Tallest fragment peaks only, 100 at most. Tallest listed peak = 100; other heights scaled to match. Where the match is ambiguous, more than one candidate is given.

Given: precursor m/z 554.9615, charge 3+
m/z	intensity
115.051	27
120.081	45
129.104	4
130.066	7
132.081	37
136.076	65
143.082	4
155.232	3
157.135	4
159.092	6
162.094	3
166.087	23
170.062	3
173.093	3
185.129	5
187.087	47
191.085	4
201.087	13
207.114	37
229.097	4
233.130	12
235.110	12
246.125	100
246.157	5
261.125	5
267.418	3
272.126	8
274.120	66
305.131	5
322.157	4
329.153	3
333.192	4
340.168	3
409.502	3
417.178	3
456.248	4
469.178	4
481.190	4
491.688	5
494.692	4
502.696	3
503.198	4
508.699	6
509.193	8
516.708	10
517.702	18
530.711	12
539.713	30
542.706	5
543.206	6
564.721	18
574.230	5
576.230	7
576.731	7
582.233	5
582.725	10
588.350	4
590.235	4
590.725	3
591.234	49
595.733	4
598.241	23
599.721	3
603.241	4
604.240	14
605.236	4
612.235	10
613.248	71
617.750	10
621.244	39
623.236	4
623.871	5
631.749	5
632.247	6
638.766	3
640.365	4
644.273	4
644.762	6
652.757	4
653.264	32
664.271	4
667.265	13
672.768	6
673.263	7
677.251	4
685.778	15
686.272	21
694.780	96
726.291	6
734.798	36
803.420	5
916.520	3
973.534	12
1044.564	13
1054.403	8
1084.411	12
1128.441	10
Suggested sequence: SFAEALAGLYGHLWK (high, 95%)
Monoisotopic mass: 1661.8566 Da
Explained intensity: 16%
Bonds covered: 7 of 14
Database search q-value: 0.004
Observed mass: 1661.863 Da
Order taken from the database: S1-F2, A3-L6, G11-L13, W14-K15
Annotated peaks: {"136.076": "imm Y", "120.081": "imm F", "207.114": "a2", "1044.564": "y9", "973.534": "y8", "235.110": "b2", "159.092": "imm W", "803.420": "y6", "333.192": "y2", "640.365": "y5", "129.104": "y1-18", "916.520": "y7", "417.178": "b4-18"}

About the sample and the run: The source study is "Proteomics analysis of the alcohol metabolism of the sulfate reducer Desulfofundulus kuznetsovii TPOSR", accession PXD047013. The sample is from Desulfofundulus sp. TPOSR. Conditions of this sample: strain: TPOSR (DSM 110707); genome: GCF_011393055.1; material: cells; treatment: lactate (20 mM) as electron donor; time: mid-exponential phase. Enzyme used for proteolysis: trypsin. Which instrument and fragmentation? Orbitrap Exploris 480 and HCD.